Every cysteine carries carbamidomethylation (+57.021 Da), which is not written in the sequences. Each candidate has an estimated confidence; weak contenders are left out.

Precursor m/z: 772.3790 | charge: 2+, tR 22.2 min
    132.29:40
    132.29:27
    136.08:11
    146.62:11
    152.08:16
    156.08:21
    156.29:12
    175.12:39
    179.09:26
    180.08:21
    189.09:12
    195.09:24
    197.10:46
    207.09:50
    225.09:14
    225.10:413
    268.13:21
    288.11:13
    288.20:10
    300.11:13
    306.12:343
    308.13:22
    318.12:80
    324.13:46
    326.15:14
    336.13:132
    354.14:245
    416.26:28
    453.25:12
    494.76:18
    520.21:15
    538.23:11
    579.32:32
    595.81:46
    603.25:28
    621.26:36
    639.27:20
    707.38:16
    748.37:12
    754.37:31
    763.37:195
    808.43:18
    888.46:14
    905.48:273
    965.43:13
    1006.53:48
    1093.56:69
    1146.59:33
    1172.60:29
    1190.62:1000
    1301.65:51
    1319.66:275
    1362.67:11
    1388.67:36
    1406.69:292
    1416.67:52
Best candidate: HSEPSTPTQYGALR 0.99
Modified residues: none | Matched intensity: 79% | Taxon: Mus musculus | Measured neutral mass: 1542.743 Da
Peaks accounted for:
    132.29:40 "unknown"
    132.29:27 "unknown"
    136.08:11 "immonium Y"
    146.62:11 "unknown"
    152.08:16 "unknown"
    156.08:21 "unknown"
    156.29:12 "unknown"
    175.12:39 "y1"
    179.09:26 "unknown"
    180.08:21 "unknown"
    189.09:12 "int ST"
    195.09:24 "unknown"
    197.10:46 "a2"
    207.09:50 "b2-H2O"
    225.09:14 "unknown"
    225.10:413 "b2"
    268.13:21 "unknown"
    288.11:13 "unknown"
    288.20:10 "y2"
    300.11:13 "unknown"
    306.12:343 "unknown"
    308.13:22 "unknown"
    318.12:80 "unknown"
    324.13:46 "unknown"
    326.15:14 "a3"
    336.13:132 "b3-H2O"
    354.14:245 "b3"
    416.26:28 "y4"
    453.25:12 "y8 2+"
    494.76:18 "y9-H2O 2+"
    520.21:15 "b5-H2O"
    538.23:11 "b5"
    579.32:32 "y5"
    595.81:46 "y11 2+"
    603.25:28 "unknown"
    621.26:36 "b6-H2O"
    639.27:20 "b6"
    707.38:16 "y6"
    748.37:12 "unknown"
    754.37:31 "unknown"
    763.37:195 "precursor-H2O 2+"
    808.43:18 "y7"
    888.46:14 "y8-NH3"
    905.48:273 "y8"
    965.43:13 "b9"
    1006.53:48 "y9"
    1093.56:69 "y10"
    1146.59:33 "unknown"
    1172.60:29 "y11-H2O"
    1190.62:1000 "y11"
    1301.65:51 "y12-H2O"
    1319.66:275 "y12"
    1362.67:11 "unknown"
    1388.67:36 "y13-H2O"
    1406.69:292 "y13"
    1416.67:52 "unknown"

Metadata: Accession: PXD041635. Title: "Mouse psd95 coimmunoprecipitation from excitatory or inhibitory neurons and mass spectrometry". In terms of species, the sample is from Mus musculus. The study identifies PSD95-associated proteins in excitatory versus inhibitory neurons of mouse brain. A Cre-dependent PSD95-GFP knock-in was expressed in CaMKII-positive excitatory or vGAT-positive inhibitory neurons, and PSD95 complexes were pulled down with a GFP nanobody for proteomic analysis. Sample details: genotype: PSD95-GFP knock-in, Cre in vGAT inhibitory neurons; neuron type: inhibitory; extract: GFP nanobody pull-down of PSD95 complexes. Digestion enzyme: trypsin. Data were collected with HCD fragmentation on LTQ.